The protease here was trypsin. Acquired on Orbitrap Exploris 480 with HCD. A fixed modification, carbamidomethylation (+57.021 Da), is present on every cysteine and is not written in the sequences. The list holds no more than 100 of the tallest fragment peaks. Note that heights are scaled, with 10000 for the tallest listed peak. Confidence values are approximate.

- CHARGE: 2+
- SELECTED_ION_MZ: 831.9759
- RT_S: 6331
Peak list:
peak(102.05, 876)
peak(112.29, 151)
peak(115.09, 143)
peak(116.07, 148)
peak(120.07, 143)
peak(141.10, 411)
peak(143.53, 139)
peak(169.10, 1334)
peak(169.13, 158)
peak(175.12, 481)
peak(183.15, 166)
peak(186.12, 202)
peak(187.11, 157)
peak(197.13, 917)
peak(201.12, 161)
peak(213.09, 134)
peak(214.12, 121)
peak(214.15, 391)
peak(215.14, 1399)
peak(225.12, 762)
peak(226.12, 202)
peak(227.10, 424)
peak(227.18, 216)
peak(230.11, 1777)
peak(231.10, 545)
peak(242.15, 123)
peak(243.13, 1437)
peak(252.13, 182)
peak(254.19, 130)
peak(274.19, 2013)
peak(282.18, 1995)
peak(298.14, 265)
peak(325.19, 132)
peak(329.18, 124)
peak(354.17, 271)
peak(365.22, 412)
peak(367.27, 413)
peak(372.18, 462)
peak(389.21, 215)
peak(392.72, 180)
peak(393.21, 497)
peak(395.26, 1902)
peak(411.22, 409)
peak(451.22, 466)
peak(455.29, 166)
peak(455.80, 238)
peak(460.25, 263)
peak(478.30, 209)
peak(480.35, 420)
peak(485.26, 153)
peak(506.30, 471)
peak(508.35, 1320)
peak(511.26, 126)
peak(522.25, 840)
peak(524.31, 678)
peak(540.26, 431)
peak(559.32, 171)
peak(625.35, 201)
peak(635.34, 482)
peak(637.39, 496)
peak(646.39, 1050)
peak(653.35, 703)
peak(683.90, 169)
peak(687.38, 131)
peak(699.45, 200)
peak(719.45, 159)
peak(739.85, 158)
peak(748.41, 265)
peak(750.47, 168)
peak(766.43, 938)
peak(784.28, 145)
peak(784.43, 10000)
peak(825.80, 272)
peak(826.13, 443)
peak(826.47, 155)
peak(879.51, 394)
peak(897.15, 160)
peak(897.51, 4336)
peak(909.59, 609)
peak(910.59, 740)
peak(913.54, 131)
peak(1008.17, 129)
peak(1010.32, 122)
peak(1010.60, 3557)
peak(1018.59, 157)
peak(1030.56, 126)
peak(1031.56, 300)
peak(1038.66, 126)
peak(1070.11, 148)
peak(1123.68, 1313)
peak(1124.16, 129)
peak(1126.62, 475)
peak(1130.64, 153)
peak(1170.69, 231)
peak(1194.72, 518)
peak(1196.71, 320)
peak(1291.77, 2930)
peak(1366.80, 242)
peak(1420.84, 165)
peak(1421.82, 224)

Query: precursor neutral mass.
From (m/z − 1.00728) × 2 we get 1661.937 Da.

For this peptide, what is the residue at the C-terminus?
R, arginine.

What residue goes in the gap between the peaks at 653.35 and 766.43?
Spacing 113.08 -> leucine or isoleucine (L/I), residue mass 113.08.

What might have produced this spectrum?
1. ELEPALLLPQVADVR, confident

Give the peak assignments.
175.12 is y1, 274.19 is y2, 389.21 is y3, 460.25 is y4, 559.32 is y5, 687.38 is y6, 784.43 is y7, 392.72 is y7++, 897.51 is y8, 1010.60 is y9, 1123.68 is y10, 1194.72 is y11, 1291.77 is y12, 646.39 is y12++, 243.13 is b2, 372.18 is b3, 540.26 is b5, 653.35 is b6, 766.43 is b7, 879.51 is b8, 637.39 is y12-H2O++, 225.12 is b2-H2O, 354.17 is b3-H2O, 451.22 is b4-H2O, 522.25 is b5-H2O, 635.34 is b6-H2O, 102.05 is a1, 215.14 is a2, 625.35 is a6, 141.10 is int(PA-CO), 169.10 is int(PA), 227.10 is int(EP), 227.18 is int(LL), 282.18 is int(PAL), 298.14 is int(EPA), 325.19 is int(PQV), 395.26 is int(PALL), 411.22 is int(LEPA), 508.35 is int(PALLL)

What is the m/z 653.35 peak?
m/z 653.35 is labelled b6, which refers to the first 6 residues (ELEPAL), charge 1+.